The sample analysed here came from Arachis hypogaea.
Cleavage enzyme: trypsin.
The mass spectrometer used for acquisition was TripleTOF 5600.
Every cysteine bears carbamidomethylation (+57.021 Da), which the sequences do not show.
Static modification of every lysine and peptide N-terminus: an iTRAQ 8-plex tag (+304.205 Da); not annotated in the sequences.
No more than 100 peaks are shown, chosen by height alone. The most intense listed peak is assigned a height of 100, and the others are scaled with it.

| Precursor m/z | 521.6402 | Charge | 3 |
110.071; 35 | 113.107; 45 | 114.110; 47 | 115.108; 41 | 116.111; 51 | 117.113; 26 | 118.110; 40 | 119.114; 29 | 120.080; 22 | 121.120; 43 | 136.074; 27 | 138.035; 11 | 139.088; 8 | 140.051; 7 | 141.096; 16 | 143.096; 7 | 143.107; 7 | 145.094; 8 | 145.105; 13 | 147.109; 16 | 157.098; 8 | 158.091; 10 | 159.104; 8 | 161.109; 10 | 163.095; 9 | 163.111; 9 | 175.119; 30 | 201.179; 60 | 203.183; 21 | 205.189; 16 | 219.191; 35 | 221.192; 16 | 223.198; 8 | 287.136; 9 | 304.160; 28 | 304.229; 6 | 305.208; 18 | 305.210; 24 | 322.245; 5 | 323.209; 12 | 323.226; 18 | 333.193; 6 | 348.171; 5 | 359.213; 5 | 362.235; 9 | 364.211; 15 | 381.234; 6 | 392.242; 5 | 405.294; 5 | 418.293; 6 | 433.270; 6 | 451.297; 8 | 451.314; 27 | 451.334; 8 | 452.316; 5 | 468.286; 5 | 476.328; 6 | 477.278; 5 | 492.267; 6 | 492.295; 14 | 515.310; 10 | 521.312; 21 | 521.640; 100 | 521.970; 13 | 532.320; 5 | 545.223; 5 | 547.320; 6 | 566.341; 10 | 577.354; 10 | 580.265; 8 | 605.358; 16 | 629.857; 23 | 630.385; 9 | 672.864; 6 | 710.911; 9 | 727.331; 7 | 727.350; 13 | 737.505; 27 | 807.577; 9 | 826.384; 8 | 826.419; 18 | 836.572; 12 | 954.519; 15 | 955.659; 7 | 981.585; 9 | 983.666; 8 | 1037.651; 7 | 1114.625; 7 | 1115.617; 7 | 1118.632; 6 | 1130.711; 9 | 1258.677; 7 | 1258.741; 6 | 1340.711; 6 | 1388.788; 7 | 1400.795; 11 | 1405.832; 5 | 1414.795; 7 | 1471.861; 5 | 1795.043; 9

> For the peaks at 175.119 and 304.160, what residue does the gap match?
The gap is 129.041, which matches glutamate (E), residue mass 129.043.

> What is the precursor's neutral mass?
A neutral mass of 1561.899 Da follows from (m/z − 1.00728) × 3.

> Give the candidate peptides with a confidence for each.
KVFFEER
Reliability: 98%

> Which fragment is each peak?
175.119 y1, 304.160 y2, 580.265 y4, 727.350 y5, 826.419 y6, 737.505 b1, 836.572 b2, 983.666 b3, 1130.711 b4, 630.385 b5(2+), 1388.788 b6, 158.091 y1-NH3, 287.136 y2-NH3, 955.659 a3, 521.640 precursor(3+), 305.210 tag ion, 113.107 tag reporter, 114.110 tag reporter, 115.108 tag reporter, 116.111 tag reporter, 117.113 tag reporter, 118.110 tag reporter, 119.114 tag reporter, 121.120 tag reporter, 521.970 precursor(3+) isotope

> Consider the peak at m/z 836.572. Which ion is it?
m/z 836.572, ion b2, the first 2 residues (KV), charge 1+.